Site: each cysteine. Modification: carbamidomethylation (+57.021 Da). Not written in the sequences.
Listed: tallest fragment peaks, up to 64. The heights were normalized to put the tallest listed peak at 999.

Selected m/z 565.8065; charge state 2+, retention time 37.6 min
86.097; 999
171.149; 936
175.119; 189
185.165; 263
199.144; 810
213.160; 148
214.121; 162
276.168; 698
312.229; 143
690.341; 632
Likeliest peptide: LVVEESVAER
Probability correct: 90%
Modifications: none
Calculated monoisotopic mass: 1129.5979 Da
Matched intensity: 83%
Precursor neutral mass: 1129.598 Da
Order not fixed by the main ion series: L1-V2, E5-E9
Fragment annotation:
mz,ion
175.119,y1
690.341,y6
213.160,b2
312.229,b3
185.165,a2
171.149,int VV-CO
199.144,int VV
86.097,L/I immonium

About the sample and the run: The protease here was trypsin. Data acquired on Q Exactive HF.